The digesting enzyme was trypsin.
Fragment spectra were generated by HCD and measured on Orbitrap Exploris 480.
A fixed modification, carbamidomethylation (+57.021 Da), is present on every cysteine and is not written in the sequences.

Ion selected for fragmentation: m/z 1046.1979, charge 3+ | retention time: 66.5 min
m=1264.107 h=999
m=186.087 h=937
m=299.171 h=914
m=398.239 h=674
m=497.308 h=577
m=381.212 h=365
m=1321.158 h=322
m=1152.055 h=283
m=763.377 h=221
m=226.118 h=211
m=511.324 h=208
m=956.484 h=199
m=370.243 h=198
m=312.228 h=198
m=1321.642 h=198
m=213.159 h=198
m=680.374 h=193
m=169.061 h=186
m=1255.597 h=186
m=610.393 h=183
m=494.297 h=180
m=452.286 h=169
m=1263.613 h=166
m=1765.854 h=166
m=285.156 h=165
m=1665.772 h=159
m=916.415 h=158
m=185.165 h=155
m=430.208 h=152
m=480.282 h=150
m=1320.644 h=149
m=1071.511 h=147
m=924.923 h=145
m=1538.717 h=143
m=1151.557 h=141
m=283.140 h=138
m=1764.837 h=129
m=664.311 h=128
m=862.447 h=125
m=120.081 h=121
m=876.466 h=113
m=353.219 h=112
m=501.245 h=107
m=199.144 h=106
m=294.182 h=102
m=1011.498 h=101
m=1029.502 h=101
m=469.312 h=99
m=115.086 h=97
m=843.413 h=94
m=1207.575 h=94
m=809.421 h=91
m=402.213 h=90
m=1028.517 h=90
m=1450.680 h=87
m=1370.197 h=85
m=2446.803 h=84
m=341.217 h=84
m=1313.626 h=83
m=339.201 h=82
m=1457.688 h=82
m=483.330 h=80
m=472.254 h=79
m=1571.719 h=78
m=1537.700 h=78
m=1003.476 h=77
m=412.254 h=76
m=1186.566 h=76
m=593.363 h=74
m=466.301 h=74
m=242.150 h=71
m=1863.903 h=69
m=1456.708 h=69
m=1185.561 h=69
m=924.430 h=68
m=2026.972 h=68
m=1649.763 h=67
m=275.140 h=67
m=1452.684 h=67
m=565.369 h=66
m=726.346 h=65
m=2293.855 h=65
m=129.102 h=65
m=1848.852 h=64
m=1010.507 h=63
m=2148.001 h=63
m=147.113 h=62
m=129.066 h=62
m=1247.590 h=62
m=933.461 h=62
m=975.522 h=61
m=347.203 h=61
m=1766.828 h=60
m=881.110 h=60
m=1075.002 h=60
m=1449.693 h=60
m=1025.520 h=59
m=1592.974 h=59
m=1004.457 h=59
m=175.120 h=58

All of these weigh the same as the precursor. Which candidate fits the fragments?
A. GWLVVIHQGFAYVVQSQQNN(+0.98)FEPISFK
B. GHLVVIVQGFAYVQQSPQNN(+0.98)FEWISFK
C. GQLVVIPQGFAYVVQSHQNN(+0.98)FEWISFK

C fits best. Number of matched b and y ions: 5 for A, 10 for B and 25 for C.

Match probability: 0.95
Fragment annotation:
imm F	120.081
y1-18	129.102
y1	147.113
b2-17	169.061
int(LV-28)	185.165
b2	186.087
int(VV)	199.144
int(LV)	213.159
int(PQ)	226.118
int(QL)	242.150
int(PQG)	283.140
y2	294.182
b3	299.171
int(LVV)	312.228
int(IPQ)	339.201
int(QLV)	341.217
a4	370.243
y3	381.212
b4	398.239
int(PQGF)	430.208
a5	469.312
b5-17	480.282
y4	494.297
b5	497.308
int(PQGFA)	501.245
b6-17	593.363
b6	610.393
int(PQGFAY)	664.311
y5	680.374
y6	809.421
y7	956.484
y8	1071.511
y19(2+)	1151.557
y19(2+) isotope	1152.055
y9	1185.561
y9 isotope	1186.566
y21-17(2+)	1255.597
y21(2+)	1264.107
y10	1313.626
y22(2+)	1320.644
y23(2+)	1370.197
y11	1450.680
y12	1537.700
y13	1665.772
y14	1764.837
y14 isotope	1765.854
y15	1863.903
y16	2026.972